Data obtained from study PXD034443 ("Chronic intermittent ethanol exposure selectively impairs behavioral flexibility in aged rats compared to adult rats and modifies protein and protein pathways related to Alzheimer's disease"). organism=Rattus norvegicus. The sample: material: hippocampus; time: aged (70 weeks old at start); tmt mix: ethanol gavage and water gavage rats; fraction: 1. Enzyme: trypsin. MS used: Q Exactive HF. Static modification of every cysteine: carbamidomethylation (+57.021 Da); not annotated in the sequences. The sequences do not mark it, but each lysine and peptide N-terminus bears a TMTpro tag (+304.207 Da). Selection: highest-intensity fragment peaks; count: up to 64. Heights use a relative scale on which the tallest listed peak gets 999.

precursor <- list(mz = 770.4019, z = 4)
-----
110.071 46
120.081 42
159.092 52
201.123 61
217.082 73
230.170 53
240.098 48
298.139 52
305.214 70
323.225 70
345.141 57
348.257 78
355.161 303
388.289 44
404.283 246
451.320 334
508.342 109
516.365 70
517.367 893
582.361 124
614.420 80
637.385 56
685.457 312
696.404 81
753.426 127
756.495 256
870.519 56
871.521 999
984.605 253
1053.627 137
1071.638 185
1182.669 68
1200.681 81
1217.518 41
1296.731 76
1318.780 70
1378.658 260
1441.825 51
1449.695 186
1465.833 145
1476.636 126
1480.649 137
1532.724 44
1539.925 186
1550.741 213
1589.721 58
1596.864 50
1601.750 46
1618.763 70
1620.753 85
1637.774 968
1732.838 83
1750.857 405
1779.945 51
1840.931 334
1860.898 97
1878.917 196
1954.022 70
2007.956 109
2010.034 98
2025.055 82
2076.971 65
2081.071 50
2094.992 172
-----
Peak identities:
451.320,y1
582.361,y2
696.404,y3
753.426,y4
1378.658,y11
1449.695,y12
1550.741,y13
1637.774,y14
1750.857,y15
1878.917,y16
2007.956,y17
2094.992,y18
404.283,b1
517.367,b2
614.420,b3
685.457,b4
756.495,b5
871.521,b6
984.605,b7
1071.638,b8
1200.681,b9
1441.825,b11
2010.034,b17
2081.071,b18
1532.724,y13-H2O
1620.753,y14-NH3
1732.838,y15-H2O
1860.898,y16-H2O
2076.971,y18-H2O
1053.627,b8-H2O
1182.669,b9-H2O
201.123,int LS
217.082,int SE
345.141,int SEQ
355.161,int PAAD
305.214,tag ion
Rank 1: VIPAADLSEQISTAGTEASGTGNMK plus a sodium ion in place of a proton (+21.982 Da), site not determined
Assignment confidence: 0.90
Precursor neutral mass: 3077.578 Da